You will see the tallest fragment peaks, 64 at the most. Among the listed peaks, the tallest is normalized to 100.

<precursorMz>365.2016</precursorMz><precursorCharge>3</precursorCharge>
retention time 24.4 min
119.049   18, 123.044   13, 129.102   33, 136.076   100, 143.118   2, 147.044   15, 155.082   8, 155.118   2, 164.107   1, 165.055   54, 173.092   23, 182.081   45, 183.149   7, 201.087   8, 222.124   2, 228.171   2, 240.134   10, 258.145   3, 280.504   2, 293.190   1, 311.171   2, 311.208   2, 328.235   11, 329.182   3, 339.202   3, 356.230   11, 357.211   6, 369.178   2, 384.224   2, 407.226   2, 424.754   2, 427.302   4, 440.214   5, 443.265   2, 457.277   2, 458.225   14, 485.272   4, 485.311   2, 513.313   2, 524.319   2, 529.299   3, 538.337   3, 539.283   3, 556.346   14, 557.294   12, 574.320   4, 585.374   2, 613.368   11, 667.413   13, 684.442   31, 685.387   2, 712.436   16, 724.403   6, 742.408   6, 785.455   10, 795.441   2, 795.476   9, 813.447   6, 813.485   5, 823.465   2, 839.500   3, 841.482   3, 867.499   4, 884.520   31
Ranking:
1) AEKEVKGAVY: secure, 99%
Modifications: none; Monoisotopic mass: 1092.5815 Da; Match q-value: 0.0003; Protein match: DNA damage-binding protein 1 (DDB1, Q16531); Protein's organism: Homo sapiens; Order taken from the database: A1-E2
Fragment assignments: y1 182.081; b2 201.087; b3 329.182; b4 458.225; b5 557.294; b6 685.387; b7 742.408; b8 813.447; b8++ 407.226; b3-H2O 311.171; b4-H2O 440.214; b5-H2O 539.283; b7-H2O 724.403; b8-H2O 795.441; a2 173.092; a5 529.299; a8 785.455; internal KEV-H2O 339.202; internal VKGA 356.230; internal KEV 357.211; internal KEVK 485.311; imm. Y 136.076

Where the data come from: Material from Homo sapiens was analysed. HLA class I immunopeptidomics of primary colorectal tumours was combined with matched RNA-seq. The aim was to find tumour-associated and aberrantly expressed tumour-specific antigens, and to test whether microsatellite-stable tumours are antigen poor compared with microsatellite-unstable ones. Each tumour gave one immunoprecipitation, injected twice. Experimental condition: material: primary tumor tissue (rectum); clinical group: rectum adenocarcinoma; extract: HLA class I peptides (W6/32 immunoprecipitation). No protease was added before measurement. Spectrometer: Orbitrap Ascend.